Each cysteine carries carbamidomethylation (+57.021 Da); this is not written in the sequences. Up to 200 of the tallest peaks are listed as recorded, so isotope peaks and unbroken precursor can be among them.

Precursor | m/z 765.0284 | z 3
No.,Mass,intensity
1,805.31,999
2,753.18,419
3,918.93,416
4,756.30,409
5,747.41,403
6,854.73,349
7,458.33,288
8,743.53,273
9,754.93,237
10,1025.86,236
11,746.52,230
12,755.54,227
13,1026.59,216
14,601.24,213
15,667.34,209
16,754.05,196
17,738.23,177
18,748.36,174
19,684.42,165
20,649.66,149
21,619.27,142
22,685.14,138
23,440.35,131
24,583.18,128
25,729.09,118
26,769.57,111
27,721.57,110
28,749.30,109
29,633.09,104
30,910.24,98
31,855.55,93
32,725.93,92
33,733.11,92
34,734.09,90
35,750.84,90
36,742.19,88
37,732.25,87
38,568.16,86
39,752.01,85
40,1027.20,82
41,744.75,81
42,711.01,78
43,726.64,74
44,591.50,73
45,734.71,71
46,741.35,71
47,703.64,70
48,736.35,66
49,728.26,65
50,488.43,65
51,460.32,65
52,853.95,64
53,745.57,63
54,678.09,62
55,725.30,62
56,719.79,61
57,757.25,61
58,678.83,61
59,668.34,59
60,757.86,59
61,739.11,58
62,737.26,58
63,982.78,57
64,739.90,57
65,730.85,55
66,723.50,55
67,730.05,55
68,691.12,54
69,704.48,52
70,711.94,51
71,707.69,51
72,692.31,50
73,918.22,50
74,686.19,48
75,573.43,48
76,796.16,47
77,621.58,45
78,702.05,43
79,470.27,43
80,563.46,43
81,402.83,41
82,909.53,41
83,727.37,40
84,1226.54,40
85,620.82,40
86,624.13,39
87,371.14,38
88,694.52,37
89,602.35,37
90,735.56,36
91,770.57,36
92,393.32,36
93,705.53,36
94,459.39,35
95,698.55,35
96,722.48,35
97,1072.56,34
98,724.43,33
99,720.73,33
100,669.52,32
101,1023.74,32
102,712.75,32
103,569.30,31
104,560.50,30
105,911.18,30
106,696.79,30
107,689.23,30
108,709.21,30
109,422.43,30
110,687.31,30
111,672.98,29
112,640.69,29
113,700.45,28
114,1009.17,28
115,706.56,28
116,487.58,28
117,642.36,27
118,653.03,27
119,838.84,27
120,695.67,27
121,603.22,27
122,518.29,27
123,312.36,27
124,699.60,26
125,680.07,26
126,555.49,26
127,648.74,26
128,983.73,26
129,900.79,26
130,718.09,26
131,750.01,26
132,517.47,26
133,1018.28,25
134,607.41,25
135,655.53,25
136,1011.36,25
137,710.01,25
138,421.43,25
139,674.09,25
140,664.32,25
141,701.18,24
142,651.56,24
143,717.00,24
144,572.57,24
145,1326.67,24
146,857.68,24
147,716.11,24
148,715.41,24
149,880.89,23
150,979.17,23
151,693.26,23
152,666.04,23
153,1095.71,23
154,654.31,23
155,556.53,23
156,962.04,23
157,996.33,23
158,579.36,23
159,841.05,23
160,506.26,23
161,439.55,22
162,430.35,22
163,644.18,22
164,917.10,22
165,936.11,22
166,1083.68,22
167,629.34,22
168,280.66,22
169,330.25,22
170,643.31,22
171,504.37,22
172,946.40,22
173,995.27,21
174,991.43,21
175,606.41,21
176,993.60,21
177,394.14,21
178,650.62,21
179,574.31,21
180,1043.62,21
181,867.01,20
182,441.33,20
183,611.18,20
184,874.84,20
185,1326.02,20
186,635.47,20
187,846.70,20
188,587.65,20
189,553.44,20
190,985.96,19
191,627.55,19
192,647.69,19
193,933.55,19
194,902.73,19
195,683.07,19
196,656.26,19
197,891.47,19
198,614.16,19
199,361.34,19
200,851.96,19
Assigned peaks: 805.31 is y13(2+); 756.30 is b7; 854.73 is y14(2+); 458.33 is b4; 1025.86 is y17(2+); 667.34 is b6-H2O; 738.23 is b7-H2O; 684.42 is y17(3+); 685.14 is b6; 769.57 is y12(2+); 633.09 is y10(2+); 725.93 is y11(2+); 568.16 is b5-H2O; 757.25 is b7+i; 739.11 is b7-H2O+i; 686.19 is b6+i; 569.30 is b5-H2O+i
ID: EISQQVASWTEDDEDTRKR [high, 99%]
Modified residues: none
Calculated mass: 2292.0618 Da
Precursor error: +0.7 ppm
Intensity explained: 26%
Precursor neutral mass: 2292.063 Da
Residues the ladder does not order: E1-I2, S3-Q4, T10-R19

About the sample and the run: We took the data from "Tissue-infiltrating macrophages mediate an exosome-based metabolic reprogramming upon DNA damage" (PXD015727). Organism: Mus musculus. The sample was digested using trypsin. MS instrument: LTQ Orbitrap. Fragment m/z values are accurate only to about 0.5.